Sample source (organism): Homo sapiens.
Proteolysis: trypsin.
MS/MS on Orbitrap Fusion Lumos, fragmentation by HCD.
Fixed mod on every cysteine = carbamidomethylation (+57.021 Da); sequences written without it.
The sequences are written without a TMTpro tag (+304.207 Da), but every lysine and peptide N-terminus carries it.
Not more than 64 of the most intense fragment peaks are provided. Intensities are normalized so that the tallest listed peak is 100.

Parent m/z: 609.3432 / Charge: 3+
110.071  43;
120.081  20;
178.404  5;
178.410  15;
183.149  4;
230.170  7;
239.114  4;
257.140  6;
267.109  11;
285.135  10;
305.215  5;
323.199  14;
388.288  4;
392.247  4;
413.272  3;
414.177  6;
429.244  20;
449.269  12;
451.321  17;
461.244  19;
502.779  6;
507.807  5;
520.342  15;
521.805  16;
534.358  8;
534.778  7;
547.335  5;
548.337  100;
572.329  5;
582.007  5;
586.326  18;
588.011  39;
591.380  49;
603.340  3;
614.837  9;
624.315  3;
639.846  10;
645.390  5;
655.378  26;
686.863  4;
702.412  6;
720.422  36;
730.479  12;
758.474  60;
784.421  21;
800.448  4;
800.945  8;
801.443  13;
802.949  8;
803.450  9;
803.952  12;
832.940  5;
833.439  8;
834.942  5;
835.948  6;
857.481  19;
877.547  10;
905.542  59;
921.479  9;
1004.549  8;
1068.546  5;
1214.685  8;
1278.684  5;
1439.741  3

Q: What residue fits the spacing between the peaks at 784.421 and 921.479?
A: Observed difference: 137.058. Matching residue: histidine (H). Residue mass: 137.059.

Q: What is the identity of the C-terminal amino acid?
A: Lysine, symbol K.

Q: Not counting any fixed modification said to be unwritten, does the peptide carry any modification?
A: Yes. Present: oxidation on M10.

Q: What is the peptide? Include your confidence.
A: SGVPIFHEGM[+15.9949]K
Confidence: very high
Close rivals: none

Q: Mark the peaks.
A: Imm-H 110.071, Imm-F 120.081, internal-HE-CO 239.114, internal-FH-CO 257.140, internal-HE 267.109, internal-FH 285.135, tag ion 305.215, b1+ 392.247, internal-FHE 414.177, y5-CH4SO++ 429.244, b2+ 449.269, y1+ 451.321, y5++ 461.244, y6-CH4SO++ 502.779, a3+ 520.342, b7++ 521.805, y2-CH4SO+ 534.358, y6++ 534.778, b3+ 548.337, b8++ 586.326, precursor-CH4SO+++ 588.011, y3-CH4SO+ 591.380, precursor-H2O+++ 603.340, b9++ 614.837, internal-PIFHE 624.315, y8++ 639.846, b4+ 645.390, y3+ 655.378, y4-CH4SO+ 720.422, a5+ 730.479, b5+ 758.474, y4+ 784.421, y5-CH4SO+ 857.481, a6+ 877.547, b6+ 905.542, y5+ 921.479, y6-CH4SO+ 1004.549, y6+ 1068.546, y8-CH4SO+ 1214.685, y8+ 1278.684

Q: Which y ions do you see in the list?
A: y1, y3, y4, y5, y6 and y8.